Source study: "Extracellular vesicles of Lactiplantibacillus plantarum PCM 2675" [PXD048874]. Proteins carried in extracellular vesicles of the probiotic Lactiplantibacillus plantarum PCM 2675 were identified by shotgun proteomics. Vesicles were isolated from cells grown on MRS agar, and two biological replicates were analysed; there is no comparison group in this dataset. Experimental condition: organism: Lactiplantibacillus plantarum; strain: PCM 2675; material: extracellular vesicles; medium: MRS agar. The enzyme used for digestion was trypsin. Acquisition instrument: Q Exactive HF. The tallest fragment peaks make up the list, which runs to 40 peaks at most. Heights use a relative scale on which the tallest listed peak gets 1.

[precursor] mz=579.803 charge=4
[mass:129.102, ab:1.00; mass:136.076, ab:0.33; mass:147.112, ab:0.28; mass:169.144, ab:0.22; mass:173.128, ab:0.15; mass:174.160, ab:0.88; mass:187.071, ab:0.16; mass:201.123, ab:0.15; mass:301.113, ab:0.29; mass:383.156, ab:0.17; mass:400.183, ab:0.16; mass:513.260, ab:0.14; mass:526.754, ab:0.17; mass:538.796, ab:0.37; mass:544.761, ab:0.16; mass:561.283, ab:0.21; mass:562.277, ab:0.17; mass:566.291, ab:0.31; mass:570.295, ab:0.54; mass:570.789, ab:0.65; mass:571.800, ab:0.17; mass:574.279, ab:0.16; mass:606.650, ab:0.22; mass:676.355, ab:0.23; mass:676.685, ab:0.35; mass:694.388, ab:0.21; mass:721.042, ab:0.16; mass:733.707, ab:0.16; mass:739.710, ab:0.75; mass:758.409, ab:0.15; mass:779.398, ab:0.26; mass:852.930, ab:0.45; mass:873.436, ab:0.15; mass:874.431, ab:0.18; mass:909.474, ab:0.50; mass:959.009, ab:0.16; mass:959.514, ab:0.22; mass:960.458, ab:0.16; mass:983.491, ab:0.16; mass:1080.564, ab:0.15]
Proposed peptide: VGDQVLFDKYAGTEVKYQGAK
P(correct): 0.99
Also possible: -
Formula: C105H162N26O33
Theoretical neutral mass: 2315.1798 Da
Intensity explained: 51%
Backbone bonds with an ion: 10 of 20
From protein: Co-chaperonin GroES (groES, Q88YM6)
Position in protein: 60-80
Order taken from the database: G2-Q4, K9-A11, G12-V15, Y17-A20
Ions assigned:
mz,ion
147.112,y1
566.291,y5
694.388,y6
1080.564,y10
779.398,y14++
852.930,y15++
909.474,y16++
606.650,y16+++
959.009,y17++
739.710,y20+++
400.183,b4
874.431,b8
201.123,y2-NH3
383.156,b4-NH3
129.102,a2
301.113,internal GDQ
136.076,immonium Y
959.514,y17++ M+1